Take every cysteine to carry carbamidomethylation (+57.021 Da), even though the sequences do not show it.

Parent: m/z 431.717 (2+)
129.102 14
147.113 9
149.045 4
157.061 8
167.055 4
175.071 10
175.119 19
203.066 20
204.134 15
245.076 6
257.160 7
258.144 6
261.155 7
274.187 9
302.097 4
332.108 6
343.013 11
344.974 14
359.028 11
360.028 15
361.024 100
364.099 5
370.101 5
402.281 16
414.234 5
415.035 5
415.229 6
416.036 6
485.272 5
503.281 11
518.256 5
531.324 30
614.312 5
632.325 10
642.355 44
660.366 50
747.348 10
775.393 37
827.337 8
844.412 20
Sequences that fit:
* SDEEKVR	near certain, 99%
Formula: C34H59N11O15 | Matched intensity: 44% | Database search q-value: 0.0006 | Peptide ends: one end was not made by the enzyme | Order not shown by the fragments: none
Identified fragments:
175.071 → a2
175.119 → y1
203.066 → b2
245.076 → internal-DE
257.160 → y2-NH3
258.144 → internal-EK
274.187 → y2
332.108 → b3
402.281 → y3
531.324 → y4
642.355 → y5-H2O
660.366 → y5
775.393 → y6

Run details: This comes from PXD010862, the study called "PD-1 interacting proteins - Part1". The sample material stems from Mus musculus. Conditions of this sample: material: CD4+ effector T cells; extract: Strep-Tactin affinity purification of PD-1 complexes. Enzymatic digestion was performed using trypsin. Source instrument: Orbitrap Fusion Lumos. Where isotope peaks gave a fragment's charge, it was converted to its singly charged m/z.